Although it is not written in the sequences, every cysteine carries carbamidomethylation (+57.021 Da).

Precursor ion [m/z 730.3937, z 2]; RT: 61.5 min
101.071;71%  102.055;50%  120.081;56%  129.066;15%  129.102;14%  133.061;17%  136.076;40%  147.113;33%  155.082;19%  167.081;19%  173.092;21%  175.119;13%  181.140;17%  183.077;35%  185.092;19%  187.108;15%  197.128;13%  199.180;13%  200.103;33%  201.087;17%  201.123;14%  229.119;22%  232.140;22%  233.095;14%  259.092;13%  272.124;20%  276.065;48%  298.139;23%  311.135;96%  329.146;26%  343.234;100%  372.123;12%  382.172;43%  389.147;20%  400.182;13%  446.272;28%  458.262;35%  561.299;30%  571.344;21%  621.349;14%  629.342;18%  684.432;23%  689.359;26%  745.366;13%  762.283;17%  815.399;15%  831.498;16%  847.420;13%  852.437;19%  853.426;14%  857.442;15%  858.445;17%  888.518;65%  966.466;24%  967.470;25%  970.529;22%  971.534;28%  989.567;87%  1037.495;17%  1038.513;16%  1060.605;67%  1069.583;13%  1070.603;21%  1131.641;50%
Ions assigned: 147.113 [y1], 343.234 [y3], 458.262 [y4], 571.344 [y5], 684.432 [y6], 831.498 [y7], 888.518 [y8], 989.567 [y9], 1060.605 [y10], 1131.641 [y11], 201.087 [b2], 329.146 [b3], 400.182 [b4], 129.102 [y1-H2O], 621.349 [y12-H2O++], 183.077 [b2-H2O], 311.135 [b3-H2O], 382.172 [b4-H2O], 102.055 [a1], 173.092 [a2], 197.128 [internal-PV], 200.103 [internal-AQ], 201.123 [internal-LD-CO], 229.119 [internal-LD], 101.071 [imm(Q)], 120.081 [imm(F)]
ID: EAQAATGFLLDPVK
Conf.: high
Molecular formula: C66H106N16O21; Calculated monoisotopic mass: 1458.7718 Da; Precursor error: +0.7 ppm; Matched intensity: 58%; From protein: Plectin (PLEC, Q15149); Position in protein: 3862-3875; Organism: Homo sapiens; Measured neutral mass: 1458.773 Da

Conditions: Sample source (organism): Homo sapiens. Sample conditions: strain: HCA2-hTert; material: primary fibroblasts; genotype: ATG7 knockout; treatment: heavy SILAC labeling (13C6 Arg, 13C6 Lys); time: 6 days of labeling; medium: SILAC MEM with 15% dialyzed FBS; setting: confluent quiescent culture. The method of fragmentation was HCD.